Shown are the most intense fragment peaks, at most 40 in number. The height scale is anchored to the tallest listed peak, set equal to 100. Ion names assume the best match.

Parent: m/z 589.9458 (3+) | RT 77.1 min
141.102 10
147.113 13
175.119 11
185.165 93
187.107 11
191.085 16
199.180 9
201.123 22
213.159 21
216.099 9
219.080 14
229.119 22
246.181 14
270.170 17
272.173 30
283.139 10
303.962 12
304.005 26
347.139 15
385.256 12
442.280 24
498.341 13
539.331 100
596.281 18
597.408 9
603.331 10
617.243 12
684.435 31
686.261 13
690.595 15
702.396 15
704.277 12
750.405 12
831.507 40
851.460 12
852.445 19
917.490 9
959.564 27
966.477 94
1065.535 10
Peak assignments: y1 = 175.119, y5(2+) = 270.170, y4 = 442.280, y5 = 539.331, b5 = 617.243, b6-H2O = 686.261, y6 = 702.396, b6 = 704.277, y8 = 917.490
Top candidate: PMC[Carbamidomethyl]VESFSQYPPLGR (confidence 0.99)
PTMs: carbamidomethylation on C3; Calculated monoisotopic mass: 1766.8120 Da; Precursor mass error: +2.0 ppm; Matched intensity: 24%; Cleavages seen: 7 of 14; Protein's organism: Bos taurus; Residues the ladder does not order: P1-E5, S8-Q9, P12-G14

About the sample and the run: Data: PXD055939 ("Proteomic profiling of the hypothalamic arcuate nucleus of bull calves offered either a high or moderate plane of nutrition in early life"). The sample comes from Bos taurus. Sample conditions: material: hypothalamic arcuate nucleus. Enzyme used for proteolysis: trypsin. Acquired on Q Exactive HF with HCD.